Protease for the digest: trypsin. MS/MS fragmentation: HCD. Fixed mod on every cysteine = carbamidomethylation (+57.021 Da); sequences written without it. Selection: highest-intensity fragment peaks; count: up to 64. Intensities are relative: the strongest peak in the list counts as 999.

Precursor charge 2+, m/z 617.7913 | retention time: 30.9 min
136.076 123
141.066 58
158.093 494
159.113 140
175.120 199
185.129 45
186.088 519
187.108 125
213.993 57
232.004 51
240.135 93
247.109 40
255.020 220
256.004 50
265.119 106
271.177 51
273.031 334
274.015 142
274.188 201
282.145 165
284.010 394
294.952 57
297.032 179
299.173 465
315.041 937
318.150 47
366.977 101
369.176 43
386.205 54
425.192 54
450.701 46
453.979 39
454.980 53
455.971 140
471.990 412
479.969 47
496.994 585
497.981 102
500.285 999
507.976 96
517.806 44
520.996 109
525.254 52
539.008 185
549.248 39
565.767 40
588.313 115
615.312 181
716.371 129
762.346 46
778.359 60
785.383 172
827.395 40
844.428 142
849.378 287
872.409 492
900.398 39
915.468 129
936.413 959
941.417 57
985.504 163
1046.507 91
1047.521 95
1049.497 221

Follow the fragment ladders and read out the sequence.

At charge 2+, a precursor m/z of 617.7913 gives a neutral mass of 1233.568 Da.

Reading the y ions from the C-terminus, with water plus a proton (19.018) as the start:
y1 175.120: +156.102 = R
y2 274.188: +99.068 = V
y4 500.285: +226.097 = possibly E + P
y5 615.312: +115.027 = D
y6 762.346: +147.034 = M(+15.99)
y7 849.378: +87.032 = S
y8 936.413: +87.035 = S
y9 1049.497: +113.084 = L/I
Spacing between the final y ion and MH+: 185.08 = possibly A + N, or G + Q

Stepping through the b ions from the N-terminus, beginning from a proton (1.007):
b2 186.088: +185.081 = possibly A + N, or G + Q
b3 299.173: +113.085 = L/I
b4 386.205: +87.032 = S

Sequence with mass gaps: (185.081 Da)LSSM[Oxidation]D(226.097 Da)VR. Leu and Ile weigh the same, so both are written L.

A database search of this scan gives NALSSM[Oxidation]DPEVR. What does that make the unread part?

185.081 = NA (calculated 185.080)
226.097 = PE (calculated 226.095)
The peptide's calculated mass is 1233.566 Da.

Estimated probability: 0.99
Fragment assignments: 158.093 [a2] | 175.120 [y1] | 185.129 [internal-AL] | 186.088 [b2] | 271.177 [a3] | 274.188 [y2] | 282.145 [b3-NH3] | 299.173 [b3] | 369.176 [b4-NH3] | 386.205 [b4] | 425.192 [y7 2+] | 500.285 [y4] | 525.254 [y9 2+] | 615.312 [y5] | 762.346 [y6] | 785.383 [y7-CH4SO] | 849.378 [y7] | 872.409 [y8-CH4SO] | 936.413 [y8] | 985.504 [y9-CH4SO] | 1049.497 [y9]